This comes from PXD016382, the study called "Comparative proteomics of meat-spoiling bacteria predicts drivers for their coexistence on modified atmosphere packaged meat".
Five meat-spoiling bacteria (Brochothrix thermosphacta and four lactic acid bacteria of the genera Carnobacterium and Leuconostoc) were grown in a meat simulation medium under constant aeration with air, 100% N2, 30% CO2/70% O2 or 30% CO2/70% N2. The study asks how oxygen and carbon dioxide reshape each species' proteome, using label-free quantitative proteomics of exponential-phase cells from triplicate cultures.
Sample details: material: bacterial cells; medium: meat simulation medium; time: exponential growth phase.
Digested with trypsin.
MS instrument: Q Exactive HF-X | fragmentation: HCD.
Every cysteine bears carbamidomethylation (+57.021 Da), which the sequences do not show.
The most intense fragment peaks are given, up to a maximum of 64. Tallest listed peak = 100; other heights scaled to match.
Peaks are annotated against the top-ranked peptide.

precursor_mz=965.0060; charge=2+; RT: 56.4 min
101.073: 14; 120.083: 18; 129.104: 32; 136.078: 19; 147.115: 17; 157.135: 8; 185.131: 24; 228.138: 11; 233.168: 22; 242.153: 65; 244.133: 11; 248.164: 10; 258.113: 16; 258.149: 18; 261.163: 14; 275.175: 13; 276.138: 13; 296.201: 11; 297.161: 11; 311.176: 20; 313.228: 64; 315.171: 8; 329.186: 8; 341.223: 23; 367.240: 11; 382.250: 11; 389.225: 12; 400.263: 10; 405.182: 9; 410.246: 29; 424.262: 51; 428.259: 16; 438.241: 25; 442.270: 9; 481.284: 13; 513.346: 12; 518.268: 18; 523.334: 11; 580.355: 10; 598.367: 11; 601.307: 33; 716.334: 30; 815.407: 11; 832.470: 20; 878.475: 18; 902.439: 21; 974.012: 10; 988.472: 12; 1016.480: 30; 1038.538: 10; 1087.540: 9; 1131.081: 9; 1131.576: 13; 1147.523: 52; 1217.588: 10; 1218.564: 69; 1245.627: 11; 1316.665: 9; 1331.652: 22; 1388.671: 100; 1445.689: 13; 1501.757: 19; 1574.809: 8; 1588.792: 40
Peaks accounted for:
| m/z | ion |
|---|---|
| 147.115 | y1 |
| 275.175 | y2 |
| 438.241 | y3 |
| 601.307 | y4 |
| 716.334 | y5 |
| 815.407 | y6 |
| 902.439 | y7 |
| 1016.480 | y8 |
| 1147.523 | y9 |
| 1218.564 | y10 |
| 1331.652 | y11 |
| 1388.671 | y12 |
| 1501.757 | y13 |
| 1588.792 | y14 |
| 185.131 | b2 |
| 242.153 | b3 |
| 341.223 | b4 |
| 428.259 | b5 |
| 598.367 | b7 |
| 129.104 | y1-H2O |
| 258.149 | y2-NH3 |
| 410.246 | b5-H2O |
| 523.334 | b6-H2O |
| 580.355 | b7-H2O |
| 157.135 | a2 |
| 313.228 | a4 |
| 400.263 | a5 |
| 228.138 | internal AGV |
| 244.133 | internal GVS |
| 315.171 | internal AGVS |
| 101.073 | imm(Q) |
| 136.078 | imm(Y) |
Proposed sequence: LAGVSIGLAMNSVDYYQK
Estimated confidence: 0.99
Molecular formula: C86H137N21O27S | Mass error: +13.5 ppm | Measured neutral mass: 1927.997 Da | Order taken from the database: L1-A2
Likely also present: IFQELNAEGTTIVMVTHEPEVAAYTK, charge 3, m/z 964.50; its peaks: y2 248.164, b2 261.163, b3 389.225, b4 518.268, y8 878.475, y11 1245.627, y14 1574.809